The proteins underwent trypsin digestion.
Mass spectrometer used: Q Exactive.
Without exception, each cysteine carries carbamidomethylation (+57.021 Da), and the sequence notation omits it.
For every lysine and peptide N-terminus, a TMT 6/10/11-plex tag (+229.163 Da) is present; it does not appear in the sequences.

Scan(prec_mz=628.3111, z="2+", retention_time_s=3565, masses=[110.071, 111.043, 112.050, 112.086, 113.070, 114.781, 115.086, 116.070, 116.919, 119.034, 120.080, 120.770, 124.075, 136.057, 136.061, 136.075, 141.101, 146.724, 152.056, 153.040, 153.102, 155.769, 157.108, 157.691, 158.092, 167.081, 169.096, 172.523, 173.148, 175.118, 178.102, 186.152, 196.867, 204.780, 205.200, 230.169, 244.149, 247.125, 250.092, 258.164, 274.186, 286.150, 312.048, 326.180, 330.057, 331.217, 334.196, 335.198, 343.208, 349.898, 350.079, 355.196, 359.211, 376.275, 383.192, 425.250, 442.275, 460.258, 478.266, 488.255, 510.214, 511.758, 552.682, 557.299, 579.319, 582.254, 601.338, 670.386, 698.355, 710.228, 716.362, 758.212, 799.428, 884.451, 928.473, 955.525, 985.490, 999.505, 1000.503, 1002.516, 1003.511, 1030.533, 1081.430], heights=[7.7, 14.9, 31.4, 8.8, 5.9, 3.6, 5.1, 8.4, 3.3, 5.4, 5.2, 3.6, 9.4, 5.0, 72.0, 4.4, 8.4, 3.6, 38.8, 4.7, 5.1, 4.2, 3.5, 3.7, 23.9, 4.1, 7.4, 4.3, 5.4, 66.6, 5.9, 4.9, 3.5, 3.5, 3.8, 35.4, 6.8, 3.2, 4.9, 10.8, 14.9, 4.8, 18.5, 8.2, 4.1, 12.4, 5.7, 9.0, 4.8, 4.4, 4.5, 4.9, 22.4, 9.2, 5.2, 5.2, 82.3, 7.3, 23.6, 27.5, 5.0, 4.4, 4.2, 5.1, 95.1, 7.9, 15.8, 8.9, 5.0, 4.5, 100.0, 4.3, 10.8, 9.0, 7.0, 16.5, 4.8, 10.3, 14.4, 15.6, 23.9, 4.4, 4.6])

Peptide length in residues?
Residue count: 8.

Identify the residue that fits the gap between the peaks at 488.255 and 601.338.
The spacing of 113.083 matches leucine or isoleucine (L/I), whose residue mass is 113.084.

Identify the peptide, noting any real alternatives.
EELDVS[Phospho]VR (confident, 99%)

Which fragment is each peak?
{"175.118": "y1", "274.186": "y2", "359.211": "b1", "488.255": "b2", "601.338": "b3", "716.362": "b4", "157.108": "y1-H2O", "158.092": "y1-NH3", "343.208": "y3-H3PO4", "442.275": "y4-H3PO4", "557.299": "y5-H3PO4", "670.386": "y6-H3PO4", "799.428": "y7-H3PO4", "698.355": "b4-H2O", "884.451": "b6-H3PO4", "331.217": "a1", "460.258": "a2", "579.319": "parent-H3PO4^2", "112.086": "immonium R-NH3", "230.169": "cleaved tag"}